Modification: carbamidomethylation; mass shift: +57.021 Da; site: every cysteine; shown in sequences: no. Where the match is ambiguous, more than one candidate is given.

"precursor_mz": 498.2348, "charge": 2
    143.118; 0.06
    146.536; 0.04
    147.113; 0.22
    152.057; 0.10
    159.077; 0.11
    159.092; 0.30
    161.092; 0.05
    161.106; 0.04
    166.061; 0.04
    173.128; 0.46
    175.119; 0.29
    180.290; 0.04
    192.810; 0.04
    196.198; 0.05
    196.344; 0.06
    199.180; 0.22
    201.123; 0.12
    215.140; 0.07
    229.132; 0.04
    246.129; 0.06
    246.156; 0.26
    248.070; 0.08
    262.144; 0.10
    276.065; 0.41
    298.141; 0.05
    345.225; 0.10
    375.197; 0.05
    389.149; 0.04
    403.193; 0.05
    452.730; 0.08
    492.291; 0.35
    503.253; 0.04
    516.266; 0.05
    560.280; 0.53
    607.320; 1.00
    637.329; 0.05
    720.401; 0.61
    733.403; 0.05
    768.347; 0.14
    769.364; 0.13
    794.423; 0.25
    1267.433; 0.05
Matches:
* DCIDFVAR - 0.99
Modified residues: only the fixed ones | Theoretical neutral mass: 994.4542 Da | Precursor error: +0.8 ppm | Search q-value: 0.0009 | Protein's organism: Caenorhabditis elegans | Neutral mass: 994.455 Da | Residues the ladder does not order: D1-C2
Fragment matches: y5 at 607.320, y6 at 720.401, b2 at 276.065, y4 at 492.291, y1 at 175.119, y2 at 246.156, y3 at 345.225, a2 at 248.070, b3 at 389.149, y2-NH3 at 229.132

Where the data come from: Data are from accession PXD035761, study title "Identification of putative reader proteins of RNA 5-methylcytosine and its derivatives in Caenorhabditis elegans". Species of origin: Caenorhabditis elegans. Sample conditions: material: whole worm lysate, RNA bait pulldown; time: gravid adult; medium: NGM plates with E. coli HB101. Peptides were generated by digestion with trypsin. Measured on Q Exactive. Charge deconvolution was applied to those fragments whose charge was readable.